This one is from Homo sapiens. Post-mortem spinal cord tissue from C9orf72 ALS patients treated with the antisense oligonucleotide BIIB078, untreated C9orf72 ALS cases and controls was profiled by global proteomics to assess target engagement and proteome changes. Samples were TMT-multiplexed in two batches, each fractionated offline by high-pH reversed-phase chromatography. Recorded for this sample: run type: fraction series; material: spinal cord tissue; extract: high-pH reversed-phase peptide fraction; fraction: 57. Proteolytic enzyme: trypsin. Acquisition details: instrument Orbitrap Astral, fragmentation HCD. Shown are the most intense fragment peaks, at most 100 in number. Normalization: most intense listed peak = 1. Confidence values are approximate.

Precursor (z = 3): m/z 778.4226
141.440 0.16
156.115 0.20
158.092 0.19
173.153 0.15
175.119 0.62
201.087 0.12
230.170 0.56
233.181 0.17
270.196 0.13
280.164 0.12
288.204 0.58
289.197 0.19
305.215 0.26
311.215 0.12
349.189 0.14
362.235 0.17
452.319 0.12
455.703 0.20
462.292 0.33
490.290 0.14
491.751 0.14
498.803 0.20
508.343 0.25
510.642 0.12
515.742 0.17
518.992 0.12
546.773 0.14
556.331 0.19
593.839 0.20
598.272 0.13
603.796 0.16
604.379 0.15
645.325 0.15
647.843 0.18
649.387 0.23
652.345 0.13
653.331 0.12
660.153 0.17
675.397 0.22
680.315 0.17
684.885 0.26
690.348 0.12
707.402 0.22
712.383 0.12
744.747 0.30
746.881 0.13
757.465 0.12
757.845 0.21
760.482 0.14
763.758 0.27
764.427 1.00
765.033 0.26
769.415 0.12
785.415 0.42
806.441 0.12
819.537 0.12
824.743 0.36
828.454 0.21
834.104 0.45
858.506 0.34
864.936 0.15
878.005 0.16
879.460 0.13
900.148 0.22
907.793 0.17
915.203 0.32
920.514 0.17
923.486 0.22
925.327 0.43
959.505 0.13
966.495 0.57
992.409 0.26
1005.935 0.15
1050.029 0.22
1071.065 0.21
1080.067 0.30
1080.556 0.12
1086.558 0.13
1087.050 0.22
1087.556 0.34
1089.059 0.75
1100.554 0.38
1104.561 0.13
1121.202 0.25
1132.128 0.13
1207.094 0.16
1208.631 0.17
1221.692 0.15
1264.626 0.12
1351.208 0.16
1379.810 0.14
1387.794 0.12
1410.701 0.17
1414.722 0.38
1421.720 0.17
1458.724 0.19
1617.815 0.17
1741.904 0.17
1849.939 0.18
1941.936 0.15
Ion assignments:
y(1)+ 175.119
y(2)+ 288.204
y(6)+ 764.427
y(7)+ 879.460
y(8)+ 966.495
b(1)+ 362.235
b(3)++ 462.292
b(9)++ 785.415
b(11)++ 923.486
b(14)++ 1080.067
y(1)-NH3+ 158.092
b(14)-H2O++ 1071.065
tag ion 305.215
Plausible peptides:
* (tmtpro)-GK(tmtpro)EESLDSDLYAELR [firm]
Modified residues: a TMTpro tag on the N-terminus and a TMTpro tag on K2
Elemental formula: C89[13C]14H167N21[15N]4O35
Theoretical neutral mass: 2332.2408 Da
Mass error: +2.2 ppm
Cleavages seen: 8 of 14
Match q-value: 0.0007
Protein's organism: Homo sapiens
Measured neutral mass: 2332.246 Da
Stretches of unproven order: K2-E3, E4-D7, L10-Y11, A12-E13